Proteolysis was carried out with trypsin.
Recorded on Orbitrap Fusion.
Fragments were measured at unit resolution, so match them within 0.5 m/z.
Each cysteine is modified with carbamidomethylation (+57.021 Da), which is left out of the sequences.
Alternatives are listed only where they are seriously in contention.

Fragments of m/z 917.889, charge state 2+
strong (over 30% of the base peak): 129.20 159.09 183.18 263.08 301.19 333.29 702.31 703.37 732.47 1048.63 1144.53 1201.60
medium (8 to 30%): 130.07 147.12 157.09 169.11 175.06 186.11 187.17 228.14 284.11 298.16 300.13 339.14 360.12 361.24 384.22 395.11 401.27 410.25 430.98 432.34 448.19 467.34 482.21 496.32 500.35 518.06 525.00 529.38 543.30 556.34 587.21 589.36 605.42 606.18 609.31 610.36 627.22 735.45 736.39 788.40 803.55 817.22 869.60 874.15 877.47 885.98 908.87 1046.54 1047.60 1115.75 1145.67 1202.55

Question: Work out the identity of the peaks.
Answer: 147.12 is y1 +K; 333.29 is y2 +W; 605.42 is y5 +NSA; 702.31 is y6 +P; 1047.60 is y9 +TED; 1144.53 is y10 +P; 1201.60 is y11 +G; 186.11 is b2 +AN; 301.19 is b3 +D; 448.19 is b4 +M[+15.9949]; 788.40 is b7 +WGP; 129.20 is y1-H2O; 169.11 is b2-NH3; 284.11 is b3-NH3; 908.87 is prec-H2O^2; 159.09 is W immonium; 703.37 is y6 iso1; 1145.67 is y10 iso1; 1202.55 is y11 iso1

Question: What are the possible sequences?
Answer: ANDM[+15.9949]WGPTEDPNSAWK [99%]

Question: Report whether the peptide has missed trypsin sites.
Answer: No missed sites.

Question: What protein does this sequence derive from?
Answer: Diacylglycerol acyltransferase/mycolyltransferase Ag85B (fbpB, A0QU51), residues 216 to 231.